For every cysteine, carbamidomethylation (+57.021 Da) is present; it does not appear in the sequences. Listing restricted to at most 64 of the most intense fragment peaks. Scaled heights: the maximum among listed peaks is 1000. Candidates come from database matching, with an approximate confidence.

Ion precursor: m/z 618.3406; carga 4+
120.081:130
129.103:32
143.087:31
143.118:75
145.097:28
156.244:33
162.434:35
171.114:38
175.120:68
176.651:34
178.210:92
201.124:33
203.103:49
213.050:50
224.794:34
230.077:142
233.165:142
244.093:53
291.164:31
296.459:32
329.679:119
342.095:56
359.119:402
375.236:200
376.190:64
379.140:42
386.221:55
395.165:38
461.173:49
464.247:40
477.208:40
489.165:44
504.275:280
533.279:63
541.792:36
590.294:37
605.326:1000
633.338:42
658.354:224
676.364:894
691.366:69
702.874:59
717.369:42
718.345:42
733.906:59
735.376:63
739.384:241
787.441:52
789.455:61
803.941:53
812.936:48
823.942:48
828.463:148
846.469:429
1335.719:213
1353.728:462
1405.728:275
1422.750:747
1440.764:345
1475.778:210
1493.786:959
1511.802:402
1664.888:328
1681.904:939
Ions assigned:
143.118 internal LG-CO
171.114 internal LG
175.120 y1
201.124 internal VT
329.679 y6-H2O++
375.236 y3
386.221 y7-H2O++
395.165 b3
477.208 b4-NH3
504.275 y4
533.279 b9-NH3++
541.792 b9++
590.294 b5-NH3
605.326 y5
633.338 b11-NH3++
658.354 y6-H2O
676.364 y6
717.369 b6-H2O
718.345 b6-NH3
735.376 b6
789.455 y7
803.941 b15-H2O++
812.936 b15++
828.463 y8-H2O
846.469 y8
1335.719 b12-H2O
1353.728 b12
1422.750 b13-H2O
1440.764 b13
1493.786 b14-H2O
1511.802 b14
1664.888 b16-NH3
1681.904 b16
Proposed sequence: QEHVLQPLHVTASALGLATETVR 99%
Mods: none
Chemical formula: C108H180N32O34
Theoretical neutral mass: 2469.3340 Da
Error: -0.3 ppm
Matched intensity: 76%
Bond coverage: 13 of 22
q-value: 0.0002
Source protein: T-complex protein 1 subunit delta (LOC113497142, A0A7E5VVN0)
Residues: 506-528
Taxon: Trichoplusia ni
Precursor neutral mass: 2469.333 Da
Order taken from the database: Q1-H3, V4-Q6, P7-H9, V10-A12, T21-V22

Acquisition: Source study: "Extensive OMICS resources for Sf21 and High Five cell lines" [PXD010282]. Species in the dataset: Spodoptera frugiperda and Trichoplusia ni. Sample details: strain: High Five; material: cells; extract: tryptic peptides, high pH reversed-phase prefractionated; method: MaxQuant Andromeda peak list, HCD FTMS. The proteins had been digested by trypsin. The software merged each recognised isotope cluster into one peak at charge 1.